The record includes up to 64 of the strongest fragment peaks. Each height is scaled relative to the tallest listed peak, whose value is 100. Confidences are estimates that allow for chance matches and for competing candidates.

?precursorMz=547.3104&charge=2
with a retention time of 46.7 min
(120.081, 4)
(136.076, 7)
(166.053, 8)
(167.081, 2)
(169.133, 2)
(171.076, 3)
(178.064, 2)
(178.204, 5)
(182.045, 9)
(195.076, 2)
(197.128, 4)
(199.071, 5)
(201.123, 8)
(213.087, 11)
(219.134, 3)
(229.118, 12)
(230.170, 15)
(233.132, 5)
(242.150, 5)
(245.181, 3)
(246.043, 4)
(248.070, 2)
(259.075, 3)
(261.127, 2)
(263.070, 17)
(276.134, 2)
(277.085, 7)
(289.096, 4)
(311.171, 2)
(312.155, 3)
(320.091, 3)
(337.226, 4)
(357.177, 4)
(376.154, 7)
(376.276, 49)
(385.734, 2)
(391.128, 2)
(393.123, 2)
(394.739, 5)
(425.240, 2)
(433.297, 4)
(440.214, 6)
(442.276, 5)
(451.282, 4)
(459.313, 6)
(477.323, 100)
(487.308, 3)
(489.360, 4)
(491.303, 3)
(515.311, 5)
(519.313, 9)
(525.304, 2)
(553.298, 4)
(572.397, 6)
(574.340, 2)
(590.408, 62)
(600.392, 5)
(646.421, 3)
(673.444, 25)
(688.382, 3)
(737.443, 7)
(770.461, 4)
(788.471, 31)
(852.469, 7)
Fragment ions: 376.28 is y1 +K[+229.1629]; 477.32 is y2 +T; 590.41 is y3 +L; 737.44 is y4 +M[+15.9949]; 852.47 is y5 +D; 242.15 is b3 +GAL; 357.18 is b4 +D; 459.31 is y2-H2O; 572.40 is y3-H2O; 673.44 is y4-CH4SO; 788.47 is y5-CH4SO; 440.21 is b5-CH4SO; 553.30 is b6-CH4SO; 515.31 is parent-CH4SO^2; 201.12 is int. LD-CO; 229.12 is int. LD; 233.13 is int. M[+15.9949]L-CO; 261.13 is int. M[+15.9949]L; 263.07 is int. DM[+15.9949]; 376.15 is int. LDM[+15.9949]; 230.17 is cleaved tag
Match: GALDM[+15.9949]LTK[+229.1629]
Match probability: 99%
Elemental formula: C44[13C]4H85N10[15N]O15S
Matched intensity: 70%
Bond coverage: 5 of 7
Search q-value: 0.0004
Precursor neutral mass: 1092.606 Da

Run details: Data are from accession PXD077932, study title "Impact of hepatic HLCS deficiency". Sample species: Mus musculus. Experimental condition: run type: fraction series; material: liver; genotype: Hlcs floxed; time: 24 h fasted; tmt mix: eGFP-injected control and iCre-injected Hlcs liver knockout; fraction: 19. Peptides were produced with trypsin as the protease. Note that the data were acquired on Orbitrap Fusion Lumos with HCD fragmentation.